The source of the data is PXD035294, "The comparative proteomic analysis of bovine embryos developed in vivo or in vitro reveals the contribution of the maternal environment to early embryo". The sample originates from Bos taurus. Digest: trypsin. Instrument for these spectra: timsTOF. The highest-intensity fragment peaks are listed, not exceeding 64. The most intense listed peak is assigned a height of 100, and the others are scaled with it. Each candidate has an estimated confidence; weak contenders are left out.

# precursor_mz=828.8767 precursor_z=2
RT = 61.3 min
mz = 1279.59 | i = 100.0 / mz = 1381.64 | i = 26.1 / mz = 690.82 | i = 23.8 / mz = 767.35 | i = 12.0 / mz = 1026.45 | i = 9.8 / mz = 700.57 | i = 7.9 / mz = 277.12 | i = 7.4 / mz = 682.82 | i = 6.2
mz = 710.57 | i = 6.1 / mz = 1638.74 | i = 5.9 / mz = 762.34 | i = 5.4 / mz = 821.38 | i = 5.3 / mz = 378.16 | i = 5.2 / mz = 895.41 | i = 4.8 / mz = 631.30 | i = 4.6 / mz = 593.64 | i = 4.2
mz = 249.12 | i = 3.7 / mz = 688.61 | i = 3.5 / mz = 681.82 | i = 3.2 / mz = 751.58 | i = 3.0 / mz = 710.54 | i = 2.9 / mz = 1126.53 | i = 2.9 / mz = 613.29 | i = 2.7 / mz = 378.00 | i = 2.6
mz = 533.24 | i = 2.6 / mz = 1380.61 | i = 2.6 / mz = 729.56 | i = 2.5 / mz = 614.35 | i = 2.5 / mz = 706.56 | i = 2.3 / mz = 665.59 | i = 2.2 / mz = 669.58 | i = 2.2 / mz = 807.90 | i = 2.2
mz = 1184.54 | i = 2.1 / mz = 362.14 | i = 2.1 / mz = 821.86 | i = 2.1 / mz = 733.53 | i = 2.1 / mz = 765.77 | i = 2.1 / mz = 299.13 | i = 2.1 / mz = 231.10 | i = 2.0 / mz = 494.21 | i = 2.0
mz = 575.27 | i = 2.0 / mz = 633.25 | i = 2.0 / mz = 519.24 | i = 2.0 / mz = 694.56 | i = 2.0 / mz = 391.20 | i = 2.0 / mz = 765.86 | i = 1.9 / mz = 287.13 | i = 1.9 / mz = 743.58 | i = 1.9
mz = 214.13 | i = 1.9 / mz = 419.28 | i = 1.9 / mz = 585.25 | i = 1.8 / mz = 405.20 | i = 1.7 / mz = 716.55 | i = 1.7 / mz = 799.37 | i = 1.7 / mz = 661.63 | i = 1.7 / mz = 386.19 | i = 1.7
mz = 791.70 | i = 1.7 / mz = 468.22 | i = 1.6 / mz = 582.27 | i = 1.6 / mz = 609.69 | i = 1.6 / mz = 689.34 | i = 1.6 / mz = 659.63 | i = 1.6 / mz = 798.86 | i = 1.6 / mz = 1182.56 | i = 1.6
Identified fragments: 231.10 [internal-ET], 249.12 [a2], 277.12 [b2], 378.16 [b3], 405.20 [y3], 519.24 [y4], 613.29 [b6-H2O], 631.30 [b6], 681.82 [y12-H2O++], 690.82 [y12++], 762.34 [b7], 767.35 [y6], 895.41 [y7], 1026.45 [y8], 1182.56 [y10], 1279.59 [y11]
Candidate: FETPGVMQFTNEEK
Confidence: 99%
Not ruled out: n/a
Calculated mass: 1655.7501 Da; Matched intensity: 56%; Bond coverage: 8 of 13; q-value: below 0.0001; Precursor neutral mass: 1655.739 Da